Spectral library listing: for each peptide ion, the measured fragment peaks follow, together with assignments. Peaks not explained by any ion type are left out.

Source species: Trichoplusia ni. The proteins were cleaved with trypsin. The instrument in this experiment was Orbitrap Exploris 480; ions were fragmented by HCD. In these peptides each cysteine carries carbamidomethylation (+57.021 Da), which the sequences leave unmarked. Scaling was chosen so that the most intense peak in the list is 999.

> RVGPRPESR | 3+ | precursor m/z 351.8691
157.110 120 y1-H2O
158.094 400 y1-NH3
175.120 999 y1
244.628 242 y4++
262.153 544 y2
283.682 408 b5++
313.200 474 b3
346.195 624 precursor-NH3+++
391.199 135 y3
396.729 223 b7++
399.716 322 y7++
410.253 99 b4
440.245 113 b8++
449.251 352 y8++
488.250 800 y4
549.326 142 b5-NH3
Chance of being right: 99%

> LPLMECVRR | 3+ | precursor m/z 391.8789
175.120 200 y1
183.150 357 a2
211.146 140 b2
354.187 368 y8+++
360.186 77 y5++
425.707 700 y6++
473.736 46 y7-NH3++
482.250 999 y7++
530.776 732 y8++
573.299 46 y4-NH3
590.323 42 y4
702.343 137 y5-NH3
833.383 117 y6-NH3
850.410 46 y6
Chance of being right: 99%

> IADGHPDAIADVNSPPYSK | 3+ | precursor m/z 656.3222
129.103 64 y1-H2O
136.077 306 Imm-Y
147.114 48 y1
157.135 155 a2
185.130 120 b2
187.073 44 internal AD
187.109 152 internal DV-CO
202.084 64 internal NS
214.120 60 internal VN
215.104 36 internal DV
234.146 124 y2
284.127 56 internal PDA
296.161 56 y5++
300.158 36 b3
310.116 64 internal DGH
358.177 75 internal PPY
381.154 89 internal ADGH
389.182 64 b8++
397.210 62 y3
445.209 59 internal SPPY
466.244 151 a5
494.236 107 b5
494.266 186 y4
538.758 84 b11++
573.306 94 y5-H2O
583.277 85 internal PDAIAD
591.318 999 y5
660.339 57 y6-H2O
678.351 321 y6
706.319 115 b7
749.361 97 a8
774.384 74 y7-H2O
775.370 155 y7-NH3
777.359 546 b8
792.394 401 y7
862.447 60 a9
890.442 269 b9
961.482 117 b10
989.469 42 y9-NH3
1006.491 103 y9
1060.506 59 y10-NH3
1076.508 659 b11
1175.576 87 b12
1473.737 40 y14
Chance of being right: 99%